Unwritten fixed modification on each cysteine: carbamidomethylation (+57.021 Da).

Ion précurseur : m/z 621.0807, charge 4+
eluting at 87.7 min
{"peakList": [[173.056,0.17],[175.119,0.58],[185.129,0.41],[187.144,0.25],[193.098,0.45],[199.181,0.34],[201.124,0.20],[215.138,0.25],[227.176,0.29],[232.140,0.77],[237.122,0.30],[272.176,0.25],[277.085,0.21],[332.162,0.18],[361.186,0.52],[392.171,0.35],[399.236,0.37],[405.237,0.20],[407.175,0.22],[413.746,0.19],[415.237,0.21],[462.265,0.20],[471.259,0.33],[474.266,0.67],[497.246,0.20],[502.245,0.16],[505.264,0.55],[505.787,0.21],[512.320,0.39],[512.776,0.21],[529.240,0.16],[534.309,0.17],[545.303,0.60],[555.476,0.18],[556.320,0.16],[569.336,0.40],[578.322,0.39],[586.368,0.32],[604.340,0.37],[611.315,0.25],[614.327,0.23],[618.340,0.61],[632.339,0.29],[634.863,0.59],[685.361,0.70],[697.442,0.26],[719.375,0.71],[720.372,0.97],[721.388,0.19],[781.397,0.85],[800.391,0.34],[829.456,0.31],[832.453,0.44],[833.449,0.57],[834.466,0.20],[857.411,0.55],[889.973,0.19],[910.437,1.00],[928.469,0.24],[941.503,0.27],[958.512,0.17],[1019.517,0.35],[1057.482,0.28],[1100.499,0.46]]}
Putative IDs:
- RIEIGKEN[Ammonia-loss]TIIIDGAGDASAIEGR [leaning, 70%]
- anything else [doubtful, 30%]
Fragment annotation: [(175.119, "y1+"), (232.140, "y2+"), (361.186, "y3+"), (474.266, "y4+"), (545.303, "y5+"), (632.339, "y6+"), (502.245, "y11++"), (399.236, "b3+"), (512.320, "b4+"), (569.336, "b5+"), (697.442, "b6+"), (413.746, "b7++"), (512.776, "b9++"), (832.453, "b16++"), (889.973, "b17++"), (614.327, "y6-H2O+"), (685.361, "y7-H2O+"), (800.391, "y8-H2O+"), (857.411, "y9-H2O+"), (1100.499, "y12-H2O+"), (720.372, "y15-H2O++"), (405.237, "b7-NH3++"), (173.056, "DG internal"), (185.129, "AI internal"), (187.144, "TI-CO internal"), (199.181, "II-CO internal"), (215.138, "TI internal"), (227.176, "II internal")]

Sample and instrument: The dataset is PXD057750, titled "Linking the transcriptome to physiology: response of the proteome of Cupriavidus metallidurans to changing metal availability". Species sampled: Cupriavidus metallidurans CH34. Conditions of this sample: medium: Tris-buffered mineral salt medium with sodium gluconate. The peptides come from proteins digested with trypsin. Instrument used: Orbitrap Exploris 480. Fragmentation used: HCD.